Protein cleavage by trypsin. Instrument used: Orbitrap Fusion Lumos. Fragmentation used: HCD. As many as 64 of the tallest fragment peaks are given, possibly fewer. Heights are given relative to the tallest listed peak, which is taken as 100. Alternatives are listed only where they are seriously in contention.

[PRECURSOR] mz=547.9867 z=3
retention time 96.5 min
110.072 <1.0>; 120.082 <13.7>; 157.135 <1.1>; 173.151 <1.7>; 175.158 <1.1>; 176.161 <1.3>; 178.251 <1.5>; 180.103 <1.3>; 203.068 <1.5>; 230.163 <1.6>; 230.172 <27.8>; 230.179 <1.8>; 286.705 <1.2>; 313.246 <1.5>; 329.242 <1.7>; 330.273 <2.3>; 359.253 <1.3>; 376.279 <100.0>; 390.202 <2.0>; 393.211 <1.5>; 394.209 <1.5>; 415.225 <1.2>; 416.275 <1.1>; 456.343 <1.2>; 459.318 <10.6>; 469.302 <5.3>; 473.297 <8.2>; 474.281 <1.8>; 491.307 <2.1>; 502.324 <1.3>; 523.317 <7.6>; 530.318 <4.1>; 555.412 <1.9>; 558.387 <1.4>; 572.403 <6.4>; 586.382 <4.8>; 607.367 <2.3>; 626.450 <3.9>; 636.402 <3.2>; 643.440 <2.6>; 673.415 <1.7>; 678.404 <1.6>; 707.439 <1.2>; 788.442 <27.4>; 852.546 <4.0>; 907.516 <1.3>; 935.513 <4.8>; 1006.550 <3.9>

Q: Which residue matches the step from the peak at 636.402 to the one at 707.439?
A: The gap is 71.037, which matches alanine (A), residue mass 71.037.

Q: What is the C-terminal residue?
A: It is lysine (K).

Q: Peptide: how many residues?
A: 11 residues.

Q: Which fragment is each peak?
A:
376.279	y1 +K[TMT6plex]
523.317	y2 +M[Oxidation]
636.402	y3 +L
707.439	y4 +A
329.242	b1 +[TMT6plex]-V
416.275	b2 +S
473.297	b3 +G
586.382	b4 +I
673.415	b5 +S
788.442	b6 +D
935.513	b7 +F
1006.550	b8 +A
359.253	y1-17
459.318	y2-64
572.403	y3-64
643.440	y4-64
558.387	a4
907.516	a7
203.068	int(SD)
120.082	F immonium
230.172	whole tag

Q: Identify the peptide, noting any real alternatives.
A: [TMT6plex]-VSGISDFALM[Oxidation]K[TMT6plex]
How sure: 0.99

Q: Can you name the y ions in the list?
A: y1, y2, y3 and y4.